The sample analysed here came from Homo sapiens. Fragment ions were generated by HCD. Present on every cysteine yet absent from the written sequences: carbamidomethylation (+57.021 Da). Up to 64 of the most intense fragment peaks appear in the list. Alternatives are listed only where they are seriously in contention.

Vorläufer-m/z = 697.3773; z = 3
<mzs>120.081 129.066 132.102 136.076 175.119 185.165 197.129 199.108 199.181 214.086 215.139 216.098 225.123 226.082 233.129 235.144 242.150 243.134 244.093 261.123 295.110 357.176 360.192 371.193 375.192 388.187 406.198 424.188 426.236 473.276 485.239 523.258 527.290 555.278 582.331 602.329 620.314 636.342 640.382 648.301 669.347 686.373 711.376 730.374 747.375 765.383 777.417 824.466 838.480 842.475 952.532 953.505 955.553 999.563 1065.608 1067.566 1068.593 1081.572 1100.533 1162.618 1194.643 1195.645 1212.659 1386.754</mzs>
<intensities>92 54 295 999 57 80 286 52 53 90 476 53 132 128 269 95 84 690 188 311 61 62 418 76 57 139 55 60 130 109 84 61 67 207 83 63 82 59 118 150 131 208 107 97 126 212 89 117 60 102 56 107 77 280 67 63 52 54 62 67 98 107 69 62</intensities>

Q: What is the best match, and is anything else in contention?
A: EIYPYVIQELRPTLNEL
ID confidence: confident, 99%

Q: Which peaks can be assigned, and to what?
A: 136.076 immonium Y, 243.134 b(2), 215.139 a(2), 360.192 int. PYV, 261.123 int. YP, 132.102 y(1), 233.129 int. YP-CO, 765.383 b(6), 686.373 y(6), 555.278 int. PTLNE, 244.093 int. NE, 648.301 b(5)-H2O, 388.187 b(3)-H2O, 225.123 b(2)-H2O, 669.347 y(6)-NH3, 426.236 int. PTLN, 226.082 int. NE-H2O, 747.375 b(6)-H2O, 824.466 y(7)-H2O, 473.276 int. PYVI, 1195.645 y(10)-H2O 13C, 842.475 y(7), 1194.643 y(10)-H2O, 730.374 int. PYVIQE, 242.150 int. IQ, 485.239 b(4)-H2O, 955.553 y(8), 371.193 int. IQE, 1212.659 y(10), 1067.566 y(9)-NH3, 357.176 y(3)-H2O, 1386.754 b(11)-H2O, 523.258 int. YPYV, 424.188 int. YPY, 375.192 y(3), 406.198 b(3), 216.098 int. NE-CO, 199.108 int. PT

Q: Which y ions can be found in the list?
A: y1, y3, y6, y7, y8 and y10.

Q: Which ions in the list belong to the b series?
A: b2, b3 and b6.